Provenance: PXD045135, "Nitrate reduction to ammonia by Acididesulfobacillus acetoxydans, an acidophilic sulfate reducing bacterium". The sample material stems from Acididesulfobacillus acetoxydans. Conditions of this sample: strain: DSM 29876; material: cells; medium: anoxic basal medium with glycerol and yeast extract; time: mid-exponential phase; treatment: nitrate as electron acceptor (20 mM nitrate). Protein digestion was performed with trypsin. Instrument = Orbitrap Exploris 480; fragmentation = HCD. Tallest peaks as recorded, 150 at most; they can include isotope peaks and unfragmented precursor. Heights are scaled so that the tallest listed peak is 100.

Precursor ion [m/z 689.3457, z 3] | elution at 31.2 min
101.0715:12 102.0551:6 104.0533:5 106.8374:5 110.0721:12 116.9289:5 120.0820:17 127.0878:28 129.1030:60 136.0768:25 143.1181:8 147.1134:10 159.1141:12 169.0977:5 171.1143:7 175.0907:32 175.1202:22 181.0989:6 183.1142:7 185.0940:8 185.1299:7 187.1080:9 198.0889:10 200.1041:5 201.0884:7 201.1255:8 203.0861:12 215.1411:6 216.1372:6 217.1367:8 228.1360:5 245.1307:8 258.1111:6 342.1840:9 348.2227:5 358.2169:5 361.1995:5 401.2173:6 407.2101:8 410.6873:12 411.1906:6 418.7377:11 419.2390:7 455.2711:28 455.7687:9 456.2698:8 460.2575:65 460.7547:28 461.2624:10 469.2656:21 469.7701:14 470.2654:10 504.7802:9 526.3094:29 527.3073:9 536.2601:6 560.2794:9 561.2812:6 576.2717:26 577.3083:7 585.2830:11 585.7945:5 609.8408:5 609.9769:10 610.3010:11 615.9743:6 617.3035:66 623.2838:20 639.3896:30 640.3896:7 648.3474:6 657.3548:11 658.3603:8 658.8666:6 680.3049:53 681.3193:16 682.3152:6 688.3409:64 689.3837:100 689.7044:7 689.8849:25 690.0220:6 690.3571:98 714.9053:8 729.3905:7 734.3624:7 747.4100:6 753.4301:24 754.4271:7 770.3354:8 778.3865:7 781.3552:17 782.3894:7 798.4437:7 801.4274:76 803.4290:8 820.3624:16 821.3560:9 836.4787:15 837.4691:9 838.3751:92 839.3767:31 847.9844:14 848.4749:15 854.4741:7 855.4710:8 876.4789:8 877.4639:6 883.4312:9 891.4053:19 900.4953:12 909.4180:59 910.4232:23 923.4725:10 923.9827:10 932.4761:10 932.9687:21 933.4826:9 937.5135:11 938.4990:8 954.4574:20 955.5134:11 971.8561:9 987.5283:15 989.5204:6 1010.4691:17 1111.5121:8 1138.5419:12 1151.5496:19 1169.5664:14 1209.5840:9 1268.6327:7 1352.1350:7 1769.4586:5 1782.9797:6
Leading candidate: AMPPFIAINTTAGTGSEMTR
How sure: 99%
Modifications: none | Elemental formula: C88H144N24O29S2 | Calculated mass: 2064.9972 Da | Precursor mass error: +8.7 ppm | Share of listed intensity explained: 31% | Bonds covered: 12 of 19 | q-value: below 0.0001 | Protein: 1,3-propanediol dehydrogenase (DEACI_0773, A0A8S0VVU0) | Position in protein: 133-152 | Organism: Acididesulfobacillus acetoxydans | Observed mass: 2065.015 Da
Marked peaks:
838.3751,y_8+
909.4180,y_9+
680.3049,y_6+
175.0907,a_2+
839.3767,y_8+ isotope
639.3896,int. PPFIAI
526.3094,int. PPFIA
455.2711,int. PPFI
910.4232,y_9+ isotope
175.1202,y_1+
623.2838,y_5+
891.4053,y_9-H2O+
120.0820,immonium F
1010.4691,y_10+
781.3552,y_7+
820.3624,y_8-H2O+
410.6873,y_8-H2O++
203.0861,b_2+
937.5135,b_9-H2O+
657.3548,b_6+
955.5134,b_9+
923.4725,y_18-H2O++
932.4761,y_18++
342.1840,int. PPF
658.3603,b_6+ isotope
407.2101,y_3+
938.4990,b_9-NH3+
1111.5121,y_11+
1268.6327,b_13-NH3+
640.3896,int. PPFIAI isotope
411.1906,y_8-H2O++ isotope
536.2601,y_4+
102.0551,immonium E
104.0533,immonium M
358.2169,int. PFI